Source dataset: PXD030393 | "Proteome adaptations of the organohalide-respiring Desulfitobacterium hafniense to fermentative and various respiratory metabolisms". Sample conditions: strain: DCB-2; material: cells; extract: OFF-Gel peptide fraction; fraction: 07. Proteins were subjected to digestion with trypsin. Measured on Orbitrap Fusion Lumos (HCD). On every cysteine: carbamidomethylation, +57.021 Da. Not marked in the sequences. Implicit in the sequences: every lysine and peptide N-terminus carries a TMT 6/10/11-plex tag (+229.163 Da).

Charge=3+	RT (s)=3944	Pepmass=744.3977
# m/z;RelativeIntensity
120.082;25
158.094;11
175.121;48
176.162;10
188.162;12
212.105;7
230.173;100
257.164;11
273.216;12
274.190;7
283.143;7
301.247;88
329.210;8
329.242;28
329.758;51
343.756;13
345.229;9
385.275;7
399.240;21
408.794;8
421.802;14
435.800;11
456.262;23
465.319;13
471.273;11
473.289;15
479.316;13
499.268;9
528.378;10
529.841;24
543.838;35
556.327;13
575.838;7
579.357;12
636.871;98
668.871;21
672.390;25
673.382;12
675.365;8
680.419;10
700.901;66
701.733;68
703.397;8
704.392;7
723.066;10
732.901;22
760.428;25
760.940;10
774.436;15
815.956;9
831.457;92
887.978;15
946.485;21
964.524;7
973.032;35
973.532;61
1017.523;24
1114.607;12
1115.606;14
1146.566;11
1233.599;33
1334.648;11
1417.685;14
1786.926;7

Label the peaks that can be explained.
y1 175.121
y2 274.190
y3 345.229
y4 473.289
b1 329.242
b2++ 343.756
b6++ 575.838
b8++ 668.871
b9++ 704.392
b10++ 732.901
y1-NH3 158.094
y2-NH3 257.164
y4-NH3 456.262
y5-CH4SO 556.327
y6-CH4SO 703.397
y8-CH4SO 831.457
y9-CH4SO 946.485
y10-CH4SO 1017.523
y11-CH4SO 1146.566
y12-CH4SO 1233.599
y13-CH4SO 1334.648
a1 301.247
precursor-CH4SO+++ 723.066
immonium F 120.082
whole tag 230.173

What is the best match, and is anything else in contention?
VKM(ox)TSEADAGFM(ox)QAVR
Match probability: 0.99

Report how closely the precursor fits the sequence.
The m/z should be 744.3903 in theory, so the error is +9.9 ppm.

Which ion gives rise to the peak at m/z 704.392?
Peak at m/z 704.392, assigned b9++: the first 9 residues (VKMTSEADA), charge 2+.

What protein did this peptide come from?
3-chloro-4-hydroxyphenylacetate reductive dehalogenase (cprA, P81594), residues 89 to 104.